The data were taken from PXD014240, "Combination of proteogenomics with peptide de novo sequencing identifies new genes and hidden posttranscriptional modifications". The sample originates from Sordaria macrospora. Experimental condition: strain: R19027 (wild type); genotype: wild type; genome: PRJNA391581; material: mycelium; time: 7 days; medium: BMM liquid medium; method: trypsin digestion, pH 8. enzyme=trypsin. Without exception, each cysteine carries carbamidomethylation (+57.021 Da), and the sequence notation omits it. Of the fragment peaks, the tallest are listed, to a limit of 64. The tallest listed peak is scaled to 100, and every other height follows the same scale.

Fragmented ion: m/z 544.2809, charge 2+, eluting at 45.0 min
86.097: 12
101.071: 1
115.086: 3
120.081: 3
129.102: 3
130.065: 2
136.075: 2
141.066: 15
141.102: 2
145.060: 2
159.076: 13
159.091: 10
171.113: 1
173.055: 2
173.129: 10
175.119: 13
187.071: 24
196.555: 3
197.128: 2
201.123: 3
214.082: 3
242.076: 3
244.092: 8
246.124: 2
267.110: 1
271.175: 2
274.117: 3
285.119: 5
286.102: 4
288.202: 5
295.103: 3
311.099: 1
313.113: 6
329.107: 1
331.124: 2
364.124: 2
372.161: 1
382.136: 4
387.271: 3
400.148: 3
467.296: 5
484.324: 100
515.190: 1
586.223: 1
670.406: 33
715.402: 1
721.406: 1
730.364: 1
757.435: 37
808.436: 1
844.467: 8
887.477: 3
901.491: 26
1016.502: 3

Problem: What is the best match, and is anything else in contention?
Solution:
#1 ADGSSWPVLR - 99%

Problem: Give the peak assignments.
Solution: 86.097 -> imm(L/I); 145.060 -> internal GS; 159.076 -> a(2); 159.091 -> imm(W); 173.055 -> internal DG; 175.119 -> y(1); 187.071 -> b(2); 197.128 -> internal PV; 244.092 -> b(3); 246.124 -> internal SW-CO; 271.175 -> y(2)-NH3; 274.117 -> internal SW; 288.202 -> y(2); 313.113 -> b(4)-H2O; 331.124 -> b(4); 387.271 -> y(3); 400.148 -> b(5)-H2O; 467.296 -> y(4)-NH3; 484.324 -> y(4); 586.223 -> b(6)-H2O; 670.406 -> y(5); 757.435 -> y(6); 844.467 -> y(7); 901.491 -> y(8)

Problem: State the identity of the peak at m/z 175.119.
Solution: m/z 175.119 is assigned as y(1), that is, the last residue (R), charge 1+.